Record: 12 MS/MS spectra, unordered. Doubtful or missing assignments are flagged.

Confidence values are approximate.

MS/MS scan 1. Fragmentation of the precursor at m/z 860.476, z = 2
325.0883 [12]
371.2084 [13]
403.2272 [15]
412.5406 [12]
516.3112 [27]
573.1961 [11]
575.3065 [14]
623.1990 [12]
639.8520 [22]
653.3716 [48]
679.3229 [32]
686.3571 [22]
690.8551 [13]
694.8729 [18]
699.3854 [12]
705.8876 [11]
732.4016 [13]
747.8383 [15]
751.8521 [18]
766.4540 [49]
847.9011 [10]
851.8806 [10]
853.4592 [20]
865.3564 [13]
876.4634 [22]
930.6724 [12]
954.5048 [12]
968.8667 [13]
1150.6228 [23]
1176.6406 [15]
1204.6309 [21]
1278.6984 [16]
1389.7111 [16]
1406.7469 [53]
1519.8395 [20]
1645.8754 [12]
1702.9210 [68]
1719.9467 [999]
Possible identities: no confident match

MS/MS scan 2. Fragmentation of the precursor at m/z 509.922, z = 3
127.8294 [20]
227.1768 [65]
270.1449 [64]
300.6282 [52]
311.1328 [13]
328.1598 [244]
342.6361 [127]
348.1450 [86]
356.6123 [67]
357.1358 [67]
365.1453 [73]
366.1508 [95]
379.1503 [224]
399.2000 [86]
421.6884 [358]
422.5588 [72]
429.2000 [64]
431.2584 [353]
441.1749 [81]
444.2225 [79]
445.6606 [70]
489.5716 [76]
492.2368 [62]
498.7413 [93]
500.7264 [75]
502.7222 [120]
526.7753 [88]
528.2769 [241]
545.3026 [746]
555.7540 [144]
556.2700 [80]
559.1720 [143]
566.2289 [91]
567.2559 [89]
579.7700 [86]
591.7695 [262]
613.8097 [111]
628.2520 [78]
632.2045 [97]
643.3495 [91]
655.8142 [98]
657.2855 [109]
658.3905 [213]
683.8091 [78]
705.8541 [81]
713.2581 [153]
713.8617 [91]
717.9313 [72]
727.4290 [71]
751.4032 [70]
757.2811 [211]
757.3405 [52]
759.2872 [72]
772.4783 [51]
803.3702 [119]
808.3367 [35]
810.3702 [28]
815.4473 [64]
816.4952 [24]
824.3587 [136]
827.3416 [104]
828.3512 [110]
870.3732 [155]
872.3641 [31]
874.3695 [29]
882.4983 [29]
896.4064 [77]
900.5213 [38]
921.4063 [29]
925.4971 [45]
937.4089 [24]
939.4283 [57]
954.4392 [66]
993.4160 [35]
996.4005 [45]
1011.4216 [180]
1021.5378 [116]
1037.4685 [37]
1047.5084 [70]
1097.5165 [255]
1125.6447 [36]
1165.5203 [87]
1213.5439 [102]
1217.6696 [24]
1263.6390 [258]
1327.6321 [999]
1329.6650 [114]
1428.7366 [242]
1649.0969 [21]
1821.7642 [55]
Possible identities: unknown

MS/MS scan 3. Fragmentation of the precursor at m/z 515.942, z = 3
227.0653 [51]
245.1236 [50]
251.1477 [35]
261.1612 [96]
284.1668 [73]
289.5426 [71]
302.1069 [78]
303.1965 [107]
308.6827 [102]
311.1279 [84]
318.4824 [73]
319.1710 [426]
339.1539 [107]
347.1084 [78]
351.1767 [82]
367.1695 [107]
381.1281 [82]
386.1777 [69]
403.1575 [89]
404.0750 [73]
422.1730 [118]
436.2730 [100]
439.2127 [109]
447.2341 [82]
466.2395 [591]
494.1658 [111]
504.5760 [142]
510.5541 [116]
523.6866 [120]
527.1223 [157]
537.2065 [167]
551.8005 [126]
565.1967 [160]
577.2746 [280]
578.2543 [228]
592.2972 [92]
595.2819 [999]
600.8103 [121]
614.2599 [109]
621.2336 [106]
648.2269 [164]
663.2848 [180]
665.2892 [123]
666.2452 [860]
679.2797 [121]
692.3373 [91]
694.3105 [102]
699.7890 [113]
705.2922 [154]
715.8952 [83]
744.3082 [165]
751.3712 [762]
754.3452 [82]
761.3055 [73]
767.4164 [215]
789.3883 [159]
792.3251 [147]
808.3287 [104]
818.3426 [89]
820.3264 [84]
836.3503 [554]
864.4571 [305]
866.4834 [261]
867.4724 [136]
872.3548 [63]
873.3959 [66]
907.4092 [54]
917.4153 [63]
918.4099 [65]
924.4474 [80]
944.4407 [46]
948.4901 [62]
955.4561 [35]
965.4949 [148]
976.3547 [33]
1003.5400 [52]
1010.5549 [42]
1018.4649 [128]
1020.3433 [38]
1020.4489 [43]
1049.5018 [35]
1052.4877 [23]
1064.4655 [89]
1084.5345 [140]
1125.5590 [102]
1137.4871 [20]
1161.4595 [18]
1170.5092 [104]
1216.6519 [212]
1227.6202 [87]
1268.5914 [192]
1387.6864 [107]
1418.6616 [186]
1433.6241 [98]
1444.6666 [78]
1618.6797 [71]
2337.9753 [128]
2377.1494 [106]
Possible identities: {"DTLNVHVQVVHER": "moderate"}
Peak identities: 715.8952 y12++, 767.4164 y6+, 866.4834 y7+, 1003.5400 y8+, 1216.6519 y10+

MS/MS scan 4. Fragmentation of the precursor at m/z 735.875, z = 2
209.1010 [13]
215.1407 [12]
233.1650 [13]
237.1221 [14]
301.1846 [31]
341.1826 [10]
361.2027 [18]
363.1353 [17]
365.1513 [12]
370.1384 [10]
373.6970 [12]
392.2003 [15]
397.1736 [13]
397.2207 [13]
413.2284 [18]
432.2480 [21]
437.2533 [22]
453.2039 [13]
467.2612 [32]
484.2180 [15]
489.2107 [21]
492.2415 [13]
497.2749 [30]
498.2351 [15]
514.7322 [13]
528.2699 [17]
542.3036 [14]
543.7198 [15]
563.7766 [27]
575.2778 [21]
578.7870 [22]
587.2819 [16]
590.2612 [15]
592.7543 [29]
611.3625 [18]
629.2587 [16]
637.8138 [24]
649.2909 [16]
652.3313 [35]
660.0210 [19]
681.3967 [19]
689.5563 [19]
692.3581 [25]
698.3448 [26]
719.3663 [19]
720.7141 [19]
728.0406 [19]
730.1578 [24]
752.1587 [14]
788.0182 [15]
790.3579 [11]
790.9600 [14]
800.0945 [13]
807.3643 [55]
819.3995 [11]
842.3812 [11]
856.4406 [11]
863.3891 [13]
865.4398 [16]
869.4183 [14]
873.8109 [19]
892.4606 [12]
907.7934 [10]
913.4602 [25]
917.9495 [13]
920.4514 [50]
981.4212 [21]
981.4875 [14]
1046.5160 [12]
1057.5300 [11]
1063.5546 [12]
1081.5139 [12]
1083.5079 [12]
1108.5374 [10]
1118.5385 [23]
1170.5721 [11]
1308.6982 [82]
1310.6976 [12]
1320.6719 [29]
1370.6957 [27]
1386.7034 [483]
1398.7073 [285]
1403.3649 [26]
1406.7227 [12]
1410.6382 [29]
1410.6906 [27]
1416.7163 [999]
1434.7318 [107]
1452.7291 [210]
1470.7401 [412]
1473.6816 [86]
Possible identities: unassigned

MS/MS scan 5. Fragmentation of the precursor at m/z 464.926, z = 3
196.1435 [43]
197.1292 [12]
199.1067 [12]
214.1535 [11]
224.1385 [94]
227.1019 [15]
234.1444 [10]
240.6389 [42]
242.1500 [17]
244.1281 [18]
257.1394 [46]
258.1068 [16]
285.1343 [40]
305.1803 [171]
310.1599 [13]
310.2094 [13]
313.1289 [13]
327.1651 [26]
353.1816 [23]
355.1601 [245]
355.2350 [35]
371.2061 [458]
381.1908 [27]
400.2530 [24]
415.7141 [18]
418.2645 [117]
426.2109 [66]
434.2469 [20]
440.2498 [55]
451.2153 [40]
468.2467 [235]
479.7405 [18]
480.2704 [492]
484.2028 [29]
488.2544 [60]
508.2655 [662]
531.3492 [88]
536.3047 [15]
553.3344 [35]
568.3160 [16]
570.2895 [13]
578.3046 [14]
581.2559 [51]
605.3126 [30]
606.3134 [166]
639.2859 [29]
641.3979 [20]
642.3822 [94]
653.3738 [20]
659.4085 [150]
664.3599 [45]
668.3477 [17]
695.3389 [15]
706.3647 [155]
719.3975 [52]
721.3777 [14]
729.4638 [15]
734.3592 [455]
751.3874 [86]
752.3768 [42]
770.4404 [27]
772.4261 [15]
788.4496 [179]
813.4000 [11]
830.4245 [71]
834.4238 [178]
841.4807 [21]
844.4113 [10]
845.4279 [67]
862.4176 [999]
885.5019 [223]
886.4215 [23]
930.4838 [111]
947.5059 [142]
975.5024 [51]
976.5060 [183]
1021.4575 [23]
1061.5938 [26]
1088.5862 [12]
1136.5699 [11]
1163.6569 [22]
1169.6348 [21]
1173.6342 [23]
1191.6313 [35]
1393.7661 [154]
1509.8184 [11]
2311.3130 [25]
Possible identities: no peptide assigned

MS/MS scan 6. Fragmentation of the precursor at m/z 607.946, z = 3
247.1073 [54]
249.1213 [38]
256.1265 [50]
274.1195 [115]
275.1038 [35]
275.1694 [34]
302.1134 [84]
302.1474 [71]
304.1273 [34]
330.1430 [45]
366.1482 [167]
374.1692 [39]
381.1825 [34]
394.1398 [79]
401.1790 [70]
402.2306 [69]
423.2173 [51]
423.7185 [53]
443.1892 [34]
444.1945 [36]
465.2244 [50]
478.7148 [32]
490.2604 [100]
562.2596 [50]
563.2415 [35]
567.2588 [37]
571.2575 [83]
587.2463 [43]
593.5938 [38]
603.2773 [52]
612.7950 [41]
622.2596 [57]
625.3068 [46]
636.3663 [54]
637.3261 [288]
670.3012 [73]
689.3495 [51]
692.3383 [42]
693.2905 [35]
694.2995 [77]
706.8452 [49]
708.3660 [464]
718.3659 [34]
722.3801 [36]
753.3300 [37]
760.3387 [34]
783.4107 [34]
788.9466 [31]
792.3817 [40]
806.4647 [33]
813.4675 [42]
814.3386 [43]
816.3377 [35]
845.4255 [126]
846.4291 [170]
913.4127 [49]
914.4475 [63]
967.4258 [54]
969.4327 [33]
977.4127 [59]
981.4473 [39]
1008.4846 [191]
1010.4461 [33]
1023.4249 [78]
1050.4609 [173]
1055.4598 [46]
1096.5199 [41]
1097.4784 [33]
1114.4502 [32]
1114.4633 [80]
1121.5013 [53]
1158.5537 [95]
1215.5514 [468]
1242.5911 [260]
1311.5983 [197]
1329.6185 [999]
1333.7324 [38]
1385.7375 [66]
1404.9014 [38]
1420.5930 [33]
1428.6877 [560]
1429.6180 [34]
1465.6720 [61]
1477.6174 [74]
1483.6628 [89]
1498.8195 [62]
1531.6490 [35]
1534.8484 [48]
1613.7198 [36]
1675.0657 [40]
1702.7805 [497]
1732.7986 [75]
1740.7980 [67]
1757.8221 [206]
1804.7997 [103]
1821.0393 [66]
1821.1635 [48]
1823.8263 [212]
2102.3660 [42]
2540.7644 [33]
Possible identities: none found

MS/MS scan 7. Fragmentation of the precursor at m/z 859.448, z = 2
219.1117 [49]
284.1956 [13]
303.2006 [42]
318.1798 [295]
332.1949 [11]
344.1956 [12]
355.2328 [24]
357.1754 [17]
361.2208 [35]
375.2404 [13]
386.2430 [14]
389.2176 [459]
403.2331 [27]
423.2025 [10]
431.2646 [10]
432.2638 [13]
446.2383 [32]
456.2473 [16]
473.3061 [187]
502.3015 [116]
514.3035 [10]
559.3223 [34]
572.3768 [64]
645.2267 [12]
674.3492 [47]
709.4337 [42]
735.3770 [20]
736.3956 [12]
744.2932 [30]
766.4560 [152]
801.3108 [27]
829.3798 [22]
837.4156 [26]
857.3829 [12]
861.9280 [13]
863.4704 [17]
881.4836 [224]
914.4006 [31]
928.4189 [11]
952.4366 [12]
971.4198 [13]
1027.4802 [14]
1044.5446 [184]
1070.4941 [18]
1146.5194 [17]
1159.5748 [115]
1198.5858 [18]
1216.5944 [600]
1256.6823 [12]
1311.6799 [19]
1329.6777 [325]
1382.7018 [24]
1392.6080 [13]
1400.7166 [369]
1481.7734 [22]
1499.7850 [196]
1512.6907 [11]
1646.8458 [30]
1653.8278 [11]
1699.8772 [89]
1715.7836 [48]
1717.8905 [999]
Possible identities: unassigned

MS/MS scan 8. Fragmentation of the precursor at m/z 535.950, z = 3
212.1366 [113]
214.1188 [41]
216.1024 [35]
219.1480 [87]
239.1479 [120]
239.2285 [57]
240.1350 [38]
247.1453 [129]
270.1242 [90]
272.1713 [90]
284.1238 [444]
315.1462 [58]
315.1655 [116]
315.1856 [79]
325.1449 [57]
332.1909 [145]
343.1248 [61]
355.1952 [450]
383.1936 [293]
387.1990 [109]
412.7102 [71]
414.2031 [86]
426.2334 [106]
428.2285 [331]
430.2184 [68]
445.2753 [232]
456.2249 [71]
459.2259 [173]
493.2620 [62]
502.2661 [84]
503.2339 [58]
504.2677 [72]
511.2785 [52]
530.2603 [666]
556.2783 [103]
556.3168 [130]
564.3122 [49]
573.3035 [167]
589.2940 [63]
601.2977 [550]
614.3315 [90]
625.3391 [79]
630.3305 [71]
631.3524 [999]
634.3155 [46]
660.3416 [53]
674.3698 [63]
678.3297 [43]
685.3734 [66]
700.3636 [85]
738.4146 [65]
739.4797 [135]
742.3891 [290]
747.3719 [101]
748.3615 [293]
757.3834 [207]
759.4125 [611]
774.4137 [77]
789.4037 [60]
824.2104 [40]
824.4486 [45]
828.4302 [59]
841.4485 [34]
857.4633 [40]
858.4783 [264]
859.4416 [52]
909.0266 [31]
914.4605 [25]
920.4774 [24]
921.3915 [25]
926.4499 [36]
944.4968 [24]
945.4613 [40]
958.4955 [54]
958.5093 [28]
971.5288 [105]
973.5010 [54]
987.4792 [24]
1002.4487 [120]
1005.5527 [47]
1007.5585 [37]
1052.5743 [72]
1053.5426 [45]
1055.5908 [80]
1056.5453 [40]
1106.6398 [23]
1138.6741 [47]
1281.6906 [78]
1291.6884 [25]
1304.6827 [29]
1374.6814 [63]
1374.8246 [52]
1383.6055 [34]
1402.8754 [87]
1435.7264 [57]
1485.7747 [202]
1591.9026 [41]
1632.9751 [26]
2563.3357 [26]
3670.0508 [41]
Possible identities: {"LDQMIFDQIGLNAK": "low"}
Peak identities: 315.1655 y3-NH3+, 332.1909 y3+, 445.2753 y4+, 573.3035 a5+, 601.2977 b5+, 625.3391 y11++, 748.3615 b6+, 841.4485 y8-NH3+, 858.4783 y8+, 1005.5527 y9+

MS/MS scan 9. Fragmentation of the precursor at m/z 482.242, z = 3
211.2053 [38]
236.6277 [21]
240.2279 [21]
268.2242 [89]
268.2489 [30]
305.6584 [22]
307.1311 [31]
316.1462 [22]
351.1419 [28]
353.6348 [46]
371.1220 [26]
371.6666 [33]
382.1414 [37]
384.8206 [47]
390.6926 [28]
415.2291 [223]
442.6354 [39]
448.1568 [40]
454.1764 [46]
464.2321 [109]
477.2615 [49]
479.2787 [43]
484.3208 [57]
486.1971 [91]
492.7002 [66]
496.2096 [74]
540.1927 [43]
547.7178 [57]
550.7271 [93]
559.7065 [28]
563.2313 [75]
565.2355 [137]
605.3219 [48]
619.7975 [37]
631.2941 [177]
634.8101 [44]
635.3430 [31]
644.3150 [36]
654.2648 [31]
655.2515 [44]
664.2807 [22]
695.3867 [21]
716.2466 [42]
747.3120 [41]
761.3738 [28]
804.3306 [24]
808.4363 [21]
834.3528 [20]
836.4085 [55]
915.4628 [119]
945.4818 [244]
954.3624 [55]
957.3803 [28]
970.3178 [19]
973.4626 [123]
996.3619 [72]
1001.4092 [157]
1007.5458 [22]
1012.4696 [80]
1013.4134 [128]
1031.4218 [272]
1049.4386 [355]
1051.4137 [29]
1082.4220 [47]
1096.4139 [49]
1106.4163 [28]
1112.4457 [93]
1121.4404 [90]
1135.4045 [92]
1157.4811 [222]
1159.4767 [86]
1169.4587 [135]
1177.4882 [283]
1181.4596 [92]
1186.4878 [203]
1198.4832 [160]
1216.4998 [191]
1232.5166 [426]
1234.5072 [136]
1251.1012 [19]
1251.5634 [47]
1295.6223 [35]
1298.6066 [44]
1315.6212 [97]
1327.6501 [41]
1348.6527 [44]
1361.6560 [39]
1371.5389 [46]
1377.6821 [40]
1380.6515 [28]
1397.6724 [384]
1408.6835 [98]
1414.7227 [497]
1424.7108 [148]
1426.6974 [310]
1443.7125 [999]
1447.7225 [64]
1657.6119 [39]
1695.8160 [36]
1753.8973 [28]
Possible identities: not identified

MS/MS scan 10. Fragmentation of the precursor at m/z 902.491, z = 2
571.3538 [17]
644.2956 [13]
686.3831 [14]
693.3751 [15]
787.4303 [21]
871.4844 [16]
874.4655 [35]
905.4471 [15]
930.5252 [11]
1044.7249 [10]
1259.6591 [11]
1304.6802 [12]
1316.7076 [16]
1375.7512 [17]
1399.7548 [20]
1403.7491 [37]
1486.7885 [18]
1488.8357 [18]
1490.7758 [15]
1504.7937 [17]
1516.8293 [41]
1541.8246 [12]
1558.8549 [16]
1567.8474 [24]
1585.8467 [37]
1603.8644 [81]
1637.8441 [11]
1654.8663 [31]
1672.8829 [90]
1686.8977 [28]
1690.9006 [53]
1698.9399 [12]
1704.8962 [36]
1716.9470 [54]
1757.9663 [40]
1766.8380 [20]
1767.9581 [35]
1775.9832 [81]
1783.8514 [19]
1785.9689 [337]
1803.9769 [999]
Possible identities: no reliable match

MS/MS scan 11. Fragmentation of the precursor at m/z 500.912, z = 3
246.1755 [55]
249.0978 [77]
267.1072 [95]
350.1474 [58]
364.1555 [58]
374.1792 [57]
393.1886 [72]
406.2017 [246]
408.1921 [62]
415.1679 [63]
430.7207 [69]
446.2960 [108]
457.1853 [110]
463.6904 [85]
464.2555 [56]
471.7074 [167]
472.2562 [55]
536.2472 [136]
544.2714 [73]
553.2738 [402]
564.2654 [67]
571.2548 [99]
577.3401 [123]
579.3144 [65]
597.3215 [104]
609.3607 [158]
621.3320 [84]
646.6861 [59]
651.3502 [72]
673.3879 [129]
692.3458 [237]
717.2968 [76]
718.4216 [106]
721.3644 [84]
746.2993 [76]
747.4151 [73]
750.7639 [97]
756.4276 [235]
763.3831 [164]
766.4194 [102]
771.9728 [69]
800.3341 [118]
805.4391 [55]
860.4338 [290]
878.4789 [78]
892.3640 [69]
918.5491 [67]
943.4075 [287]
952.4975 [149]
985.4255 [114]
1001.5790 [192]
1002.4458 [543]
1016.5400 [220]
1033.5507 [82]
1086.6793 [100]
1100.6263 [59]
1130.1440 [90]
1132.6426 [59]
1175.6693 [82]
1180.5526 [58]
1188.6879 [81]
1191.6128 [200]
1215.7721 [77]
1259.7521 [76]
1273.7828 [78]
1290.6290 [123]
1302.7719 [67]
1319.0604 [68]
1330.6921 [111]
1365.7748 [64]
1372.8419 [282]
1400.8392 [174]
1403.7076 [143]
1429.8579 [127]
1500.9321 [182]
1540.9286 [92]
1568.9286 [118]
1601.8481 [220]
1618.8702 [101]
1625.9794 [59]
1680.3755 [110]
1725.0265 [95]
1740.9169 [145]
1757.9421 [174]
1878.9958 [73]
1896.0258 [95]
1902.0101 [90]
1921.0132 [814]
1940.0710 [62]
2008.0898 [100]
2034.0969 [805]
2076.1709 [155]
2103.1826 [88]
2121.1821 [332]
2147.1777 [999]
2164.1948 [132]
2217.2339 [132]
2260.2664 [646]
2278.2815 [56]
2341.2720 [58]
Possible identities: none found

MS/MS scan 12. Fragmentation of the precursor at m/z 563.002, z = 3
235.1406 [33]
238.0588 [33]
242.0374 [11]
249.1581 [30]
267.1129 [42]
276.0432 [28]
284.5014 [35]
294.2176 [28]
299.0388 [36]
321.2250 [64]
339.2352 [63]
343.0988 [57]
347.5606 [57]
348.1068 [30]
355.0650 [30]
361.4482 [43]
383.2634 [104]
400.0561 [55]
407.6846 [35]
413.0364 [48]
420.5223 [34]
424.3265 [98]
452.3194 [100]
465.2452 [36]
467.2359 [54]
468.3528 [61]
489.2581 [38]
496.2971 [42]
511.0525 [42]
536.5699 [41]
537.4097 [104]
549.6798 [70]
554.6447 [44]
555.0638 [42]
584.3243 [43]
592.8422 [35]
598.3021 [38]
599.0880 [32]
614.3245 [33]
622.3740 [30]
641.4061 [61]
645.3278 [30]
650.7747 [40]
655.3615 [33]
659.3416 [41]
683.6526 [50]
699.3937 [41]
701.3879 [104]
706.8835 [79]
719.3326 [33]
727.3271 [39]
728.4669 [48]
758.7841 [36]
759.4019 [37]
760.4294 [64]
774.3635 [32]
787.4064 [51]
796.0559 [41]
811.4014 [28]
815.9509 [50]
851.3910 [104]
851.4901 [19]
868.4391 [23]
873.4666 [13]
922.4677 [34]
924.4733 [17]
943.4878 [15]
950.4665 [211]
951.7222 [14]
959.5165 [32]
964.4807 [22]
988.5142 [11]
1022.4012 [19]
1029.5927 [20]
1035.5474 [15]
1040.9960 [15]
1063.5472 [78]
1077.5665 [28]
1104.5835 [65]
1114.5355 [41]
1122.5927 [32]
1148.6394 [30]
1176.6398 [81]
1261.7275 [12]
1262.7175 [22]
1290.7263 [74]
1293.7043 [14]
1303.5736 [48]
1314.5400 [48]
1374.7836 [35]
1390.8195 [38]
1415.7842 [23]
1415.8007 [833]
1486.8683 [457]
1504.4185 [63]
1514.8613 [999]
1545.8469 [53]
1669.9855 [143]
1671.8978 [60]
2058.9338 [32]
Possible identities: unidentified

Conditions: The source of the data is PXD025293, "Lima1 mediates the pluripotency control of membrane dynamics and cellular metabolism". Sample origin: Mus musculus. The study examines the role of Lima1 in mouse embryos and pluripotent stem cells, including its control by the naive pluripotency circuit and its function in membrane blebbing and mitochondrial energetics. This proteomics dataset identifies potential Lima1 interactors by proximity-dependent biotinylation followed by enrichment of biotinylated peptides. The enzyme used for digestion was trypsin. Acquisition instrument: timsTOF Pro. The software merged each recognised isotope cluster into one peak at charge 1.